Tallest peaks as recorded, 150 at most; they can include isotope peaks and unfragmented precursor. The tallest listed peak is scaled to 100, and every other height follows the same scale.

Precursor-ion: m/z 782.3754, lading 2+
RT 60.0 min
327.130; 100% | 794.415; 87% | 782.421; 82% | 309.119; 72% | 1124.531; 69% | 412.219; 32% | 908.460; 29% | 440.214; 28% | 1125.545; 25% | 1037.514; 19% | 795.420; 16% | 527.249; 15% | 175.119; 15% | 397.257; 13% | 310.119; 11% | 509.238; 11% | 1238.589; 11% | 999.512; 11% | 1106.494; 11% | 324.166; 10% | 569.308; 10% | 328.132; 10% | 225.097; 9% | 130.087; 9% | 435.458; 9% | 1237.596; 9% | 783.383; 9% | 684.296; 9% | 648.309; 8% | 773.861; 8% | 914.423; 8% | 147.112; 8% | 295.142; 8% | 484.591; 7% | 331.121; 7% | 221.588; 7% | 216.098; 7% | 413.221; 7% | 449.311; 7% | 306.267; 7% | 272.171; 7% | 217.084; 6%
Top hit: [Gln->pyro-Glu]-QSQISENPQGDHLK (confidence 99%)
Mods: cyclisation to pyroglutamate on the N-terminus
Molecular formula: C65H102N20O25
Matched intensity: 67%
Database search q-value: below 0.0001
Measured neutral mass: 1562.736 Da
Order not fixed by the main ion series: Q1-Q3, P8-Q9, G10-D11, H12-L13
Interpreted peaks: 130.09 y1-NH3; 147.11 y1; 216.10 int(SQ); 217.08 int(SE); 309.12 b3-H2O; 327.13 b3; 328.13 b3 isotope; 397.26 y3; 412.22 a4; 413.22 a4 isotope; 440.21 b4; 509.24 b5-H2O; 527.25 b5; 569.31 y5; 648.31 int(PQGDHL); 773.86 p-NH3 2+; 794.42 y7; 795.42 y7 isotope; 908.46 y8; 1037.51 y9; 1124.53 y10

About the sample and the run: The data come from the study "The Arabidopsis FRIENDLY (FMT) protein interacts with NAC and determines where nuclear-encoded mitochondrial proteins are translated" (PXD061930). Sampled organism(s): Arabidopsis thaliana. The study asks which proteins are near the Arabidopsis FRIENDLY (FMT) protein during translation, using TurboID proximity labelling. Seedlings expressing Turbo-FMT or the Turbo-YFP control were labelled with biotin, with or without prior cycloheximide to block translation. Biotinylated proteins were purified and identified by LC-MS/MS. Experimental condition: material: seedlings; time: 8 days growth, 6 h biotin labelling; medium: liquid medium; extract: streptavidin-purified biotinylated proteins, on-bead trypsin digest. Digestion enzyme: trypsin. Analysis was carried out on Q Exactive Plus.